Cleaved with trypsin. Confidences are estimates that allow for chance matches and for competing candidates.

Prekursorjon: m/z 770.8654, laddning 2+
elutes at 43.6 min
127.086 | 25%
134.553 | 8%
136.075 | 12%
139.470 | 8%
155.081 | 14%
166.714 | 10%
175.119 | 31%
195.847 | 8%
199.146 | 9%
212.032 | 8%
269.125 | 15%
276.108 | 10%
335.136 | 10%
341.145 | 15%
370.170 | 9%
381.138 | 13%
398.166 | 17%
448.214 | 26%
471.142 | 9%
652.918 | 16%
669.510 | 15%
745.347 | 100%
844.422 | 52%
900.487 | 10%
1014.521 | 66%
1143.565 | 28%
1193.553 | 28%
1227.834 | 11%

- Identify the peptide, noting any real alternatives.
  {"GPNEEGIVPAEASDR": "99%"}

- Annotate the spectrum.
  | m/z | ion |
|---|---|
| 745.347 | y7 |
| 1014.521 | y10 |
| 844.422 | y8 |
| 175.119 | y1 |
| 1143.565 | y11 |
| 448.214 | y4 |
| 127.086 | a2 |
| 398.166 | b4 |
| 269.125 | b3 |
| 341.145 | PNE internal |
| 155.081 | b2 |
| 381.138 | b4-NH3 |
| 370.170 | a4 |

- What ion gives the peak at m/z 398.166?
  For m/z 398.166, the assignment is b4: the first 4 residues (GPNE), charge 1+.

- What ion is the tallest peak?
  The peak at m/z 745.347 is y7: the last 7 residues (PAEASDR), charge 1+.

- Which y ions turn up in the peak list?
  y1, y4, y7, y8, y10 and y11.

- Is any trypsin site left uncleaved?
  Count: 0.